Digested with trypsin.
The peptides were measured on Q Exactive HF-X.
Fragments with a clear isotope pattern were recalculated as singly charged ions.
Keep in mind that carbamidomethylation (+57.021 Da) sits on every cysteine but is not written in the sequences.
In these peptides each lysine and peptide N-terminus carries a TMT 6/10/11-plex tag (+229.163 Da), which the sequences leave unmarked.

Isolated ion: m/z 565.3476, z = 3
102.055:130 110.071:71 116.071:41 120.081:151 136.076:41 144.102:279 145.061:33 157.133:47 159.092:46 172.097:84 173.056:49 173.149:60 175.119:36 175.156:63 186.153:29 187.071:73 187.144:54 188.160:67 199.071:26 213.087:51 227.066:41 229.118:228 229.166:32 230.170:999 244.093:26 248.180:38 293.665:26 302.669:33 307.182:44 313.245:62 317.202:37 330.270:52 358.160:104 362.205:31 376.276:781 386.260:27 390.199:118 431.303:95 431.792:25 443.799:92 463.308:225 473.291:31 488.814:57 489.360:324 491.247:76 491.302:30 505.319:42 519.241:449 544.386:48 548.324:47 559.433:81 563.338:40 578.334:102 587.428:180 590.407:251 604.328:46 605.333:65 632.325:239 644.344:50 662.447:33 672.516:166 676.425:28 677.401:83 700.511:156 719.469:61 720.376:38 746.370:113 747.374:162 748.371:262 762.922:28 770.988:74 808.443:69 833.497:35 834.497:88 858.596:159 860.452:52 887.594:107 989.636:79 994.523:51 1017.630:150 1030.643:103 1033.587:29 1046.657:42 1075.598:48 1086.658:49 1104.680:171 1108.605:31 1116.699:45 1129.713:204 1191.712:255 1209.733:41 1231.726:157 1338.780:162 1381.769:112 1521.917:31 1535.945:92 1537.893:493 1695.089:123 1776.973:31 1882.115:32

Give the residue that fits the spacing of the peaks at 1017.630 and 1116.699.
A residue mass of 99.068, that of valine (V), matches the observed gap of 99.069.

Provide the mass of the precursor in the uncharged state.
Result 1693.021 Da; calc: (m/z − 1.00728) × 3.

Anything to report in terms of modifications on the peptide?
No, nothing to report.

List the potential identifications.
KIWMVDSK
Estimated confidence: very high, 99%

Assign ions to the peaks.
immonium W: 159.092
cleaved tag: 230.170
y1: 376.276
b3++: 443.799
y2: 463.308
a1: 559.433
y3: 578.334
b1: 587.428
a2: 672.516
y4: 677.401
b2: 700.511
y5: 808.443
a3: 858.596
a4: 989.636
y6: 994.523
b4: 1017.630
b5: 1116.699
b6: 1231.726

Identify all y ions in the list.
y1, y2, y3, y4, y5 and y6.

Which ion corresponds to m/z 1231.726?
For m/z 1231.726, the assignment is b6: the first 6 residues (KIWMVD), charge 1+.

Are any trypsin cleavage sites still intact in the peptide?
No cut occurred after K1, so the count is 1.

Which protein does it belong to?
NADP-dependent malic enzyme, mitochondrial (ME3, Q16798), residues 365 to 372.